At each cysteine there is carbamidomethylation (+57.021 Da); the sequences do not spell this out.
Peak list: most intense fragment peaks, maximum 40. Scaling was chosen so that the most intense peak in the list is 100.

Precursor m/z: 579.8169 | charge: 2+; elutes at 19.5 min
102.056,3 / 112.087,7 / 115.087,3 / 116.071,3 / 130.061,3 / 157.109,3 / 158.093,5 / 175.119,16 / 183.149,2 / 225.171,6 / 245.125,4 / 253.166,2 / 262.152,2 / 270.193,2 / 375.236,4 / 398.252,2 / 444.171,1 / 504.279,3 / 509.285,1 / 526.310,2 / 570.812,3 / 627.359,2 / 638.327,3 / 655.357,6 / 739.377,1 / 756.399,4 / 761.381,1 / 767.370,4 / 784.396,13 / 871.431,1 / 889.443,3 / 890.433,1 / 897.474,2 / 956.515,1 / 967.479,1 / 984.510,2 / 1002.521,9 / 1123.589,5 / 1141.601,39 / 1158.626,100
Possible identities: {"RLQQEELSR": "99%"}
Modifications: none; Matched intensity: 77%; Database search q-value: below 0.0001; Residues whose order the peaks leave open: none
Peak annotations: {"102.056": "Imm-E", "112.087": "Imm-R-NH3", "157.109": "y1-H2O", "158.093": "y1-NH3", "175.119": "y1", "245.125": "y2-NH3", "253.166": "b2-NH3", "262.152": "y2", "270.193": "b2", "375.236": "y3", "398.252": "b3", "504.279": "y4", "509.285": "b4-NH3", "526.310": "b4", "570.812": "precursor-H2O^2", "627.359": "a5", "638.327": "b5-NH3", "655.357": "b5", "756.399": "a6", "761.381": "y6", "767.370": "b6-NH3", "784.396": "b6", "871.431": "y7-H2O", "889.443": "y7", "897.474": "b7", "956.515": "a8", "967.479": "b8-NH3", "984.510": "b8", "1002.521": "y8", "1158.626": "precursor"}

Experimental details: Conditions of this sample: material: cell pellet. Digested with trypsin. Run on Q Exactive.